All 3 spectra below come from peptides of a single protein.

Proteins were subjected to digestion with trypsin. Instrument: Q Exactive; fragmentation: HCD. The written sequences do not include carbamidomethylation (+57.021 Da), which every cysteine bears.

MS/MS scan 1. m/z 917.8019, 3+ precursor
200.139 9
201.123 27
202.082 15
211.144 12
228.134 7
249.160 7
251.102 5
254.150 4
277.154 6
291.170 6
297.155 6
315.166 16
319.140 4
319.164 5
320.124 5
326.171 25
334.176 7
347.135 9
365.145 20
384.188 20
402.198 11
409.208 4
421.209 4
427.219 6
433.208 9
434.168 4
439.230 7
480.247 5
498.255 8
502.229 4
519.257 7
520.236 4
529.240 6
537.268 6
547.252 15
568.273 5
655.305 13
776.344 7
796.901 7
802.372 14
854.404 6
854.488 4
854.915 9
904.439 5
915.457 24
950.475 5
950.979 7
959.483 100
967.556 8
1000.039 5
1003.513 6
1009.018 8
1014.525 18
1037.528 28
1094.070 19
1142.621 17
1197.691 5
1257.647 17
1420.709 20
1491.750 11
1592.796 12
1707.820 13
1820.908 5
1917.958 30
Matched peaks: 439.230 -> y3 | 568.273 -> y4 | 655.305 -> y5 | 802.372 -> y6 | 915.457 -> y7 | 1014.525 -> y8 | 1142.621 -> y9 | 1257.647 -> y10 | 1420.709 -> y11 | 1491.750 -> y12 | 1592.796 -> y13 | 796.901 -> y13(2+) | 1707.820 -> y14 | 1820.908 -> y15 | 1917.958 -> y16 | 959.483 -> y16(2+) | 1009.018 -> y17(2+) | 1037.528 -> y18(2+) | 1094.070 -> y19(2+) | 201.123 -> b2 | 315.166 -> b3 | 402.198 -> b4 | 950.475 -> y16-H2O(2+) | 297.155 -> b3-H2O | 384.188 -> b4-H2O | 547.252 -> b5-H2O | 200.139 -> int(IN-CO) | 202.082 -> int(NS) | 211.144 -> int(PI) | 228.134 -> int(IN) | 249.160 -> int(YI-CO) | 251.102 -> int(SY) | 254.150 -> int(GVP) | 277.154 -> int(YI) | 326.171 -> int(PID) | 334.176 -> int(YIG) | 347.135 -> int(NSY-H2O) | 365.145 -> int(NSY) | 421.209 -> int(SYIG) | 427.219 -> int(PIDT) | 498.255 -> int(PIDTA) | 950.979 -> y16-H2O(2+) iso1
Candidate: SINSYIGVPIDTAYDKVLFSEYTR
Probability correct: 0.99

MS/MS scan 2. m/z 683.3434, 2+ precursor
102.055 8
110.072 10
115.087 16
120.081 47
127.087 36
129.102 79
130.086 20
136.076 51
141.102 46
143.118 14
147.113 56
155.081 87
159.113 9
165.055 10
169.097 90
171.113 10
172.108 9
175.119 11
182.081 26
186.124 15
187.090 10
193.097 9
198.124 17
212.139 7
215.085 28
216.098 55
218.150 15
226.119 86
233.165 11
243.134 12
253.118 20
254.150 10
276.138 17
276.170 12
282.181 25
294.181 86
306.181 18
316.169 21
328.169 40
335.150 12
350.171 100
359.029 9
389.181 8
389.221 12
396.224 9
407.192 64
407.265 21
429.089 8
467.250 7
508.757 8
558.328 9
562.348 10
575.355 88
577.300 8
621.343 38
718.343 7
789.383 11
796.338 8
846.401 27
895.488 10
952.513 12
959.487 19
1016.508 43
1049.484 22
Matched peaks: 182.081 -> y1 | 253.118 -> y2 | 350.171 -> y3 | 407.192 -> y4 | 577.300 -> y6 | 276.138 -> b2 | 389.221 -> b3 | 718.343 -> b6 | 789.383 -> b7 | 846.401 -> b8 | 959.487 -> b9 | 1016.508 -> b10 | 508.757 -> b10(2+) | 389.181 -> y4-H2O | 212.139 -> b2-CH4SO | 895.488 -> b9-CH4SO | 952.513 -> b10-CH4SO | 226.119 -> int(GPA) | 102.055 -> imm(E) | 136.076 -> imm(Y)
Candidate: M[Oxidation]KLEEAAGLGPAY
Probability correct: 0.99

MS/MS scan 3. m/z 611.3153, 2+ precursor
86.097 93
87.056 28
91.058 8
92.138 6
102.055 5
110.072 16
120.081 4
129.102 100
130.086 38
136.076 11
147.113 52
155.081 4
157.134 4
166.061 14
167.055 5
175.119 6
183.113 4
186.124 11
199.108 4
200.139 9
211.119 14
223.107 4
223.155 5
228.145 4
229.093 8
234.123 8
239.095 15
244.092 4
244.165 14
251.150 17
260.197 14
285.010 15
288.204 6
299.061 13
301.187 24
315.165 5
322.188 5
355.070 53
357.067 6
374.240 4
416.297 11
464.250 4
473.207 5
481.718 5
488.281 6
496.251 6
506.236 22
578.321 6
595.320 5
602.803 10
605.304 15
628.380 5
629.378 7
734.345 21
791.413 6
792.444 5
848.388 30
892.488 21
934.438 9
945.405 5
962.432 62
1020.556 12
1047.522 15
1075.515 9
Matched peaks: 147.113 -> y1 | 260.197 -> y2 | 374.240 -> y3 | 488.281 -> y4 | 228.145 -> b2 | 506.236 -> b4 | 605.304 -> b5 | 734.345 -> b6 | 848.388 -> b7 | 962.432 -> b8 | 481.718 -> b8(2+) | 1075.515 -> b9 | 129.102 -> y1-H2O | 130.086 -> y1-NH3 | 211.119 -> b2-NH3 | 945.405 -> b8-NH3 | 473.207 -> b8-NH3(2+) | 934.438 -> a8 | 1047.522 -> a9 | 602.803 -> precursor-NH3(2+) | 229.093 -> int(NN) | 244.092 -> int(EN) | 86.097 -> imm(L/I) | 87.056 -> imm(N) | 102.055 -> imm(E) | 136.076 -> imm(Y)
Candidate: ARYDVENNIK
Probability correct: 0.99
Apparently also in the isolation window: IHASSGTTGKPTVVGYTR/3 at m/z 611.33, with 175.119 -> y1 | 251.150 -> b2 | 322.188 -> b3 | 496.251 -> b5 | 595.320 -> y5 | 892.488 -> y8

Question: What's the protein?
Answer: TolC family protein (Cthe_1765, A3DGA7, Acetivibrio thermocellus).

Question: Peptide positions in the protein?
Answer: SINSYIGVPIDTAYDKVLFSEYTR (198-221), ARYDVENNIK (292-301), MKLEEAAGLGPAY (371-383).

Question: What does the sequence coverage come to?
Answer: Out of 383 residues, 47; that is 12%.